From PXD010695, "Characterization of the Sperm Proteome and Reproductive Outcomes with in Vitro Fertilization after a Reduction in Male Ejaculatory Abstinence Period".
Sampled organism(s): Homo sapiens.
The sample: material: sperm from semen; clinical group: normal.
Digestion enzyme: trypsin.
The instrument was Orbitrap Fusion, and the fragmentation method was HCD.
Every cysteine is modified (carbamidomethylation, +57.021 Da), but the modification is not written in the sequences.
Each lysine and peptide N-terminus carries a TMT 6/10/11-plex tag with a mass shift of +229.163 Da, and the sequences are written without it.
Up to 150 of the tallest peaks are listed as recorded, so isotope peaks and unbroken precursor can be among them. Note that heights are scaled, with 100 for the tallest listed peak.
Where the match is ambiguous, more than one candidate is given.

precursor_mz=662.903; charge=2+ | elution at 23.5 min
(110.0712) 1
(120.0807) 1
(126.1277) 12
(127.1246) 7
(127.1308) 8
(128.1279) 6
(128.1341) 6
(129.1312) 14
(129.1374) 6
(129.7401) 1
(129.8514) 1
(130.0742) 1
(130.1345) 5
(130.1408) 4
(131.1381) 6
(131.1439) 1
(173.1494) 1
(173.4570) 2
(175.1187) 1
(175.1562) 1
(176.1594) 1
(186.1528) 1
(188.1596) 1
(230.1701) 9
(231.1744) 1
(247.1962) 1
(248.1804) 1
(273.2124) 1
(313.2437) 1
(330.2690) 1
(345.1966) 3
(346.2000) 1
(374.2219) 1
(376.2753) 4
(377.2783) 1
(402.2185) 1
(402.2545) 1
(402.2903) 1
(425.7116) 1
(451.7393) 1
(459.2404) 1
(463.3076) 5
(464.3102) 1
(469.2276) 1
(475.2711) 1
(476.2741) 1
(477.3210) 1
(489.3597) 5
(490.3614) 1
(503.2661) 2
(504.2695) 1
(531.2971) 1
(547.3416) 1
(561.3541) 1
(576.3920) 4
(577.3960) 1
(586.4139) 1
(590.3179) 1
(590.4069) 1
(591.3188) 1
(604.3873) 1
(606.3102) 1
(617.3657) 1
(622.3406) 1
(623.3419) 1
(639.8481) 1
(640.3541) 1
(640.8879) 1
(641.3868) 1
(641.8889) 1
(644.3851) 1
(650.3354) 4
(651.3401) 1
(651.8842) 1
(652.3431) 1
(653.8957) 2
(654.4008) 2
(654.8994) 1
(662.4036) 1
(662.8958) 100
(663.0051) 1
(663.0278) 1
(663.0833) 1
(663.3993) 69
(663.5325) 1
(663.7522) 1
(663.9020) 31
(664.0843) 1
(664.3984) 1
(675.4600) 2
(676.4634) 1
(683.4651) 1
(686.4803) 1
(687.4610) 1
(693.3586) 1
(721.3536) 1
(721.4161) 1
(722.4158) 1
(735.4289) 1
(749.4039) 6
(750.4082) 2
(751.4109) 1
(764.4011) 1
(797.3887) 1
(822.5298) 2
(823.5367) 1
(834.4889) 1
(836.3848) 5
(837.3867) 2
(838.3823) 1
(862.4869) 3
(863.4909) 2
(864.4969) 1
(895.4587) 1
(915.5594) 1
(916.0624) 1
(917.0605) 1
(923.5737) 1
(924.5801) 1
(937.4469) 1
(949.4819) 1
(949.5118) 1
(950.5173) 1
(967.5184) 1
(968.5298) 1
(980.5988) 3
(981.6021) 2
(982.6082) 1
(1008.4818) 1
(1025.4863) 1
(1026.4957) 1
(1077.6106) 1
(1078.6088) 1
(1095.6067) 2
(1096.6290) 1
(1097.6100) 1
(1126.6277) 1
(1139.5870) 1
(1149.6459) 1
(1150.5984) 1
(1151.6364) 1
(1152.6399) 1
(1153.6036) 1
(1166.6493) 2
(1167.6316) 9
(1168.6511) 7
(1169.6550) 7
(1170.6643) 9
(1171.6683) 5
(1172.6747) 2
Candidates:
#1 DGTFVISK: 0.90
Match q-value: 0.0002
Residues the ladder does not order: none
Labelled peaks: immonium F at 120.0807, reporter ion at 126.1277, reporter ion at 127.1246, reporter ion at 127.1308, reporter ion at 128.1279, reporter ion at 128.1341, reporter ion at 129.1312, reporter ion at 129.1374, reporter ion at 130.1345, reporter ion at 130.1408, reporter ion at 131.1381, reporter ion at 131.1439, cleaved tag at 230.1701, cleaved tag M+1 at 231.1744, b_1 at 345.1966, b_1 M+1 at 346.2000, a_2 at 374.2219, y_1 at 376.2753, y_1 M+1 at 377.2783, b_2 at 402.2185, y_2 at 463.3076, y_2 M+1 at 464.3102, a_3 at 475.2711, a_3 M+1 at 476.2741, b_3 at 503.2661, b_3 M+1 at 504.2695, y_3 at 576.3920, y_3 M+1 at 577.3960, a_4 at 622.3406, a_4 M+1 at 623.3419, b_4 at 650.3354, b_4 M+1 at 651.3401, b_4 M+2 at 652.3431, prec-H2O²⁺ at 653.8957, prec-H2O²⁺ M+1 at 654.4008, prec-H2O²⁺ M+2 at 654.8994, prec²⁺ at 662.8958, y_4 at 675.4600, y_4 M+1 at 676.4634, b_5 at 749.4039, b_5 M+1 at 750.4082, b_5 M+2 at 751.4109, y_5 at 822.5298, y_5 M+1 at 823.5367, a_6 at 834.4889, b_6 at 862.4869, b_6 M+1 at 863.4909, b_6 M+2 at 864.4969, y_6 at 923.5737, y_6 M+1 at 924.5801, b_7 at 949.5118, b_7 M+1 at 950.5173, y_7 at 980.5988, y_7 M+1 at 981.6021, y_7 M+2 at 982.6082